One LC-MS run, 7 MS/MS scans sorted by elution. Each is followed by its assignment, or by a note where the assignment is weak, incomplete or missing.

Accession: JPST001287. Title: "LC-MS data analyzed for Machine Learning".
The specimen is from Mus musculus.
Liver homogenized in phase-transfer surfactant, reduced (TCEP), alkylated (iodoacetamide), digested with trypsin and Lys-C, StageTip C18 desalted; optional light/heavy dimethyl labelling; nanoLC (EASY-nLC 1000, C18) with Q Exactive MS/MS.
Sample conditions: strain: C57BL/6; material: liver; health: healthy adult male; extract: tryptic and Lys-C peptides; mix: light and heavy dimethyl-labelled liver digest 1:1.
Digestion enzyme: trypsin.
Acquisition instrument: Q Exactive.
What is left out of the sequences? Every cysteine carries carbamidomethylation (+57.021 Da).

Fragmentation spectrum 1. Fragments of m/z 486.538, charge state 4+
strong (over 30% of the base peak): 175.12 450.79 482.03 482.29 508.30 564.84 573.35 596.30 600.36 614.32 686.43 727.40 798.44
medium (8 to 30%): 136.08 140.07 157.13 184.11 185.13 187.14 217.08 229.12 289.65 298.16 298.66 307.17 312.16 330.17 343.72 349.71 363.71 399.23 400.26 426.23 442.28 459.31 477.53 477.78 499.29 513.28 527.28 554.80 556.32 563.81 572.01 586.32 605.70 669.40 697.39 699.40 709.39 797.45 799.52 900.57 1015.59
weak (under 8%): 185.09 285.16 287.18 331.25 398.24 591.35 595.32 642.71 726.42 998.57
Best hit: QTGK(+28.03)TSIAIDTIINQK(+28.03)R
Conf.: 85%
Alternatives: other (confidence 15%)
Protein: ATP synthase F(1) complex subunit alpha, mitochondrial (Atp5f1a, Q03265) | Order not shown by the fragments: G3-I7
Peak labels: y8^2 at 508.30; y7^2 at 450.79; prec-17^4 at 482.29; y5 at 686.43; y10^2 at 600.36; prec-18^4 at 482.03; y4 at 573.35; y9^2 at 564.84; b6-17 at 614.32; b7-17 at 727.40; y1 at 175.12; b8-17 at 798.44; y8 at 1015.59; IA-28 internal at 157.13; b10-18^2 at 513.28; b8-18^2 at 399.23; b4-17 at 426.23; y4-17 at 556.32; y5^2 at 343.72; y5-17 at 669.40; y15^3 at 572.01; y7 at 900.57; y6^2 at 400.26; y8-18^2 at 499.29; IDT-18 internal at 312.16; y6 at 799.52; b5-17 at 527.28; y3-17 at 442.28; y16^3 at 605.70; IDT internal at 330.17; ID internal at 229.12; IA internal at 185.13; b11-18^2 at 563.81; DT internal at 217.08; b8-18 at 797.45; b6-18^2 at 307.17; y3 at 459.31; b7-18^2 at 363.71; y10-18^2 at 591.35; b7-18 at 726.42; y2 at 331.25; y4^2 at 287.18; y8-17 at 998.57

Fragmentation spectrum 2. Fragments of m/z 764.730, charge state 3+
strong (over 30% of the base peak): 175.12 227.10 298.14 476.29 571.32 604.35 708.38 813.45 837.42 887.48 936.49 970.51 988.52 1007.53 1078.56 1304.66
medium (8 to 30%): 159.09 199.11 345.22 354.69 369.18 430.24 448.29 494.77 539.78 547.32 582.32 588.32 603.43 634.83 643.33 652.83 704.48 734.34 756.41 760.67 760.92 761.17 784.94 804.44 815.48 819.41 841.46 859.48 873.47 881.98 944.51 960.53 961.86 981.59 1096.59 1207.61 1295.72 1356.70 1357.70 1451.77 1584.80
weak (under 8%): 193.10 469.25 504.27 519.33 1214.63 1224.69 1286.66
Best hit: GYVK(+28.03)AGPWTPEAAVEHPEAVR
Conf.: 85%
Alternatives: other (confidence 15%)
Order not shown by the fragments: G1-K4, P7-W8, P17-E18, A19-V20
Peak labels: y5 at 571.32; y6 at 708.38; y12 at 1304.66; y7 at 837.42; y1 at 175.12; b9 at 988.52; PEA internal at 298.14; y8 at 936.49; y9 at 1007.53; PE internal at 227.10; y10 at 1078.56; b8 at 887.48; b9-18 at 970.51; b6 at 604.35; b4 at 476.29; y12^2 at 652.83; b5 at 547.32; imm. W at 159.09; PEAA internal at 369.18; TP internal at 199.11; y11 at 1207.61; y6^2 at 354.69; y3 at 345.22; a9 at 960.53; y10^2 at 539.78; y7-18 at 819.41; a4 at 448.29; b12^2 at 643.33; b15 at 1584.80; b9^2 at 494.77; b13 13C at 1357.70; b13 at 1356.70; y9^2 at 504.27; a2 at 193.10; b11 at 1214.63; a5 at 519.33; y12-18 at 1286.66

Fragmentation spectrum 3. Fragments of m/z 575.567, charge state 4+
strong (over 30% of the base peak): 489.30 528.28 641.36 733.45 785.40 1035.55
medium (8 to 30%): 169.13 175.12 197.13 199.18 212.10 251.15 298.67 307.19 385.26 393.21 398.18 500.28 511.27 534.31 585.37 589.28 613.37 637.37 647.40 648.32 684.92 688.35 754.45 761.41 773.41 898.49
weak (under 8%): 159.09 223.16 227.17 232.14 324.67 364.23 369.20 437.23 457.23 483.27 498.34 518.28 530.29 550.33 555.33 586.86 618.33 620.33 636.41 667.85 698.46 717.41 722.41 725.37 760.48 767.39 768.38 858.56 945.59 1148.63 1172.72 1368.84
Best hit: GK(+28.03)ENALLPNWLHLPVGYHGR
Conf.: 85%
Alternatives: other (confidence 15%)
Protein: Fumarylacetoacetase (Fah, P35505) | Order not shown by the fragments: G1-A5, P8-N9, G16-Y17
Peak labels: y7 at 785.40; b6 at 641.36; b5 at 528.28; y9 at 1035.55; y8 at 898.49; PNW internal at 398.18; y13^2 at 773.41; y5 at 589.28; b7 at 754.45; PN internal at 212.10; y1 at 175.12; PNWLHL internal at 761.41; PNWLH internal at 648.32; a5 at 500.28; a6 at 613.37; LH internal at 251.15; y7^2 at 393.21; b2-17 at 197.13; LL-28 internal at 199.18; LPNW internal at 511.27; y6 at 688.35; y3 at 369.20; imm. W at 159.09; y10 at 1148.63; LH-28 internal at 223.16; WLH internal at 437.23; b9^2 at 483.27; y2 at 232.14; y9^2 at 518.28; y7-17 at 768.38; LHL internal at 364.23; LL internal at 227.17; y11^2 at 667.85

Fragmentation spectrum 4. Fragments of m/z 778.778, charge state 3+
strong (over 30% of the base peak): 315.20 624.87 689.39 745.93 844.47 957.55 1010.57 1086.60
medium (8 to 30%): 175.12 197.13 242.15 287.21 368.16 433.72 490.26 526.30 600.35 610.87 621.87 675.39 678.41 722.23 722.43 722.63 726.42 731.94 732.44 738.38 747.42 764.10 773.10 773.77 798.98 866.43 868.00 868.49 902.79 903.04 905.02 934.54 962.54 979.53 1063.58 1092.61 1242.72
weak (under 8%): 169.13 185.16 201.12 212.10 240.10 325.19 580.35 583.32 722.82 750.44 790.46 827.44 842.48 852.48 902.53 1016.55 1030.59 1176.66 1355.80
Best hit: TGK(+28.03)PNPDQLLK(+28.03)ELPFPLNTR
Conf.: 85%
Alternatives: other (confidence 15%)
Protein: 3-hydroxyanthranilate 3,4-dioxygenase (Haao, Q78JT3) | Order not shown by the fragments: T1-K3, P4-N5, P6-D7, P14-F15, P16-T19
Peak labels: y7 at 844.47; b12^2 at 689.39; b3 at 315.20; y17^2 at 1010.57; b13^2 at 745.93; b11^2 at 624.87; y8 at 957.55; y9 at 1086.60; b7 at 738.38; y13^2 at 798.98; a3 at 287.21; y1 at 175.12; y15^2 at 905.02; b15^2 13C at 868.49; y10 at 1242.72; b8 at 866.43; y5 at 600.35; b15^2 at 868.00; b5 at 526.30; b9 at 979.53; prec-17^3 at 773.10; y10^2 at 621.87; b10 at 1092.61; b9^2 at 490.26; QL internal at 242.15; b8^2 at 433.72; PN internal at 212.10; y13-17^2 at 790.46; y11 at 1355.80; y5-17 at 583.32; y7-17 at 827.44; PLN internal at 325.19

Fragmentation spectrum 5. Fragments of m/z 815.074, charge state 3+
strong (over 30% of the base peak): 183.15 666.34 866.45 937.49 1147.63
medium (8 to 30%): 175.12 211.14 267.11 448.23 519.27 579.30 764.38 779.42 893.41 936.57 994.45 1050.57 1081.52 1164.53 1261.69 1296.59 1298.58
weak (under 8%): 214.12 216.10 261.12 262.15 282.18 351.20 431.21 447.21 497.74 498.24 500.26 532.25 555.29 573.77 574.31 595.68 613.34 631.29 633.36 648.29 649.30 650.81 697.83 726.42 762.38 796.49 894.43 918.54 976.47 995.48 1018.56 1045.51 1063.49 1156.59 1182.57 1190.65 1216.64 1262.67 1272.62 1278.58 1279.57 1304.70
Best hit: MYQK(+28.03)GQETSTNPIASIFAWSR
Conf.: 85%
Alternatives: other (confidence 15%)
Protein: Isocitrate dehydrogenase [NADP] cytoplasmic (Idh1, O88844) | Order not shown by the fragments: Y2-K4, G5-Q6, S9-N11
Peak labels: y8 at 937.49; y10 at 1147.63; y7 at 866.45; y5 at 666.34; PI-28 internal at 183.15; b11 at 1296.59; y9 at 1050.57; b7 at 893.41; PI internal at 211.14; y6 at 779.42; y4 at 519.27; y1 at 175.12; b6 at 764.38; b10-18 at 1164.53; b4 at 579.30; a2 at 267.11; y3 at 448.23; y5-17 at 649.30; b9-18^2 at 532.25; y20^2 at 1156.59; y2 at 262.15; y10^2 at 574.31; b9-18 at 1063.49; b11-17 at 1279.57; TN internal at 216.10; PIA internal at 282.18; b8^2 13C at 498.24; b11-18 at 1278.58; b8^2 at 497.74; y3-17 at 431.21; b7^2 at 447.21

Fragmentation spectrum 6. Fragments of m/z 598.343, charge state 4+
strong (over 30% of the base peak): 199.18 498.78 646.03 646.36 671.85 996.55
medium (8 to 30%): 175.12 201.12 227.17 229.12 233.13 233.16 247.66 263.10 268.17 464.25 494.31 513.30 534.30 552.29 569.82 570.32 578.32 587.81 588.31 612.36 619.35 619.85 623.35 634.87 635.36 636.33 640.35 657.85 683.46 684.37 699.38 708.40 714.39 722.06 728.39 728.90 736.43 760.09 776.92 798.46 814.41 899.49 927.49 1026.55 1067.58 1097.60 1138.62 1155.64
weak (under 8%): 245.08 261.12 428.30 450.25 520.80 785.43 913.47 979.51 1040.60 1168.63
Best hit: LLLDQK(+28.03)VWEVAAPYIEK(+28.03)YR
Conf.: 80%
Alternatives: other (confidence 20%)
Peak labels: y7^2 at 498.78; y7 at 996.55; a2 at 199.18; y15^3 13C at 646.36; y15^3 at 646.03; b2 at 227.17; y17^3 at 722.06; y8^2 at 534.30; y6 at 899.49; y8 at 1067.58; y5 at 736.43; y9^2 at 569.82; y9 at 1138.62; y1 at 175.12; y4 at 623.35; LDQK(+28.03) internal at 513.30; LD internal at 229.12; y3 at 494.31; y16^3 at 684.37; y10^2 13C at 619.85; LD-28 internal at 201.12; PY-28 internal at 233.13; y3^2 at 247.66; y12^2 at 776.92; y10^2 at 619.35; y6^2 at 450.25; PY internal at 261.12

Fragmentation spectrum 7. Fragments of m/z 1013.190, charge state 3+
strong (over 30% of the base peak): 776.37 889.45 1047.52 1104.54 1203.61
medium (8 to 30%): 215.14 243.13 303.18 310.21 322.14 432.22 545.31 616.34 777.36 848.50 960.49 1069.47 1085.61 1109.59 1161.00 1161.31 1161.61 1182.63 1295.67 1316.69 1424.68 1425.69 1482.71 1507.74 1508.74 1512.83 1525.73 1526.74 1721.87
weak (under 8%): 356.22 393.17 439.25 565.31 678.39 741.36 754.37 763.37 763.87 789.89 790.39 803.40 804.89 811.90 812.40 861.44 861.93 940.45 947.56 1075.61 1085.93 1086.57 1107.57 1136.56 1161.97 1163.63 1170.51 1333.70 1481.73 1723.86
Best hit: ELLTEFGYK(+28.03)GEETPVIVGSALCALEQR
Conf.: 85%
Alternatives: other (confidence 15%)
Protein: Elongation factor Tu, mitochondrial (Tufm, Q8BFR5) | Order not shown by the fragments: E1-L2, T4-G7, Y8-K9, G10-E12, Q26-R27
Peak labels: y10 at 1104.54; y11 at 1203.61; y6 at 776.37; y7 at 889.45; y9 at 1047.52; b13 13C at 1526.74; b13 at 1525.73; y8 at 960.49; y3 at 432.22; b13-18 13C at 1508.74; y12 at 1316.69; y2 at 303.18; y5 at 616.34; b13-18 at 1507.74; PVI internal at 310.21; y14 at 1512.83; a2 at 215.14; b2 at 243.13; b12 13C at 1425.69; b12 at 1424.68; y4 at 545.31; b9 at 1109.59; b15 at 1721.87; b13-18^2 at 754.37; b4-18 at 439.25; b14^2 13C at 812.40; b13^2 13C at 763.87; b14^2 at 811.90; b13^2 at 763.37; b7 at 790.39; b15^2 at 861.44; b3 at 356.22